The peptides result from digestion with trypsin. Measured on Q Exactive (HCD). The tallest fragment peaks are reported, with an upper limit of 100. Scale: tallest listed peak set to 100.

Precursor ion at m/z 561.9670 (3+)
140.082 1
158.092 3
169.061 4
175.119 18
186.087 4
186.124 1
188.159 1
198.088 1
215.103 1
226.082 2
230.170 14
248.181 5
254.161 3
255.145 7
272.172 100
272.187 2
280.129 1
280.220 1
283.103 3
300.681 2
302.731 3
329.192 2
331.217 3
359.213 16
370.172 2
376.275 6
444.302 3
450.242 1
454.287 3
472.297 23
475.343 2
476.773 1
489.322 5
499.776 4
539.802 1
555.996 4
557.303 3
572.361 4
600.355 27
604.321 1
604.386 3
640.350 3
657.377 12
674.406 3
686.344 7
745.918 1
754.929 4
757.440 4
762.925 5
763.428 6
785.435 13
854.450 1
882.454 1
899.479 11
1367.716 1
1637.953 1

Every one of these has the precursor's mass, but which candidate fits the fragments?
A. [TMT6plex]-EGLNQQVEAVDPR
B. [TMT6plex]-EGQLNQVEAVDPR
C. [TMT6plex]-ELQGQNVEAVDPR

Option C, [TMT6plex]-ELQGQNVEAVDPR.

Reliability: 99%
Ion assignments: 175.12 [y1], 272.17 [y2], 557.30 [y5], 686.34 [y6], 359.21 [b1], 472.30 [b2], 600.36 [b3], 657.38 [b4], 785.44 [b5], 899.48 [b6], 158.09 [y1-NH3], 254.16 [y2-H2O], 255.15 [y2-NH3], 370.17 [y3-NH3], 454.29 [b2-H2O], 640.35 [b4-NH3], 882.45 [b6-NH3], 331.22 [a1], 444.30 [a2], 572.36 [a3], 757.44 [a5], 186.09 [internal QG], 215.10 [internal VD], 230.17 [tag ion]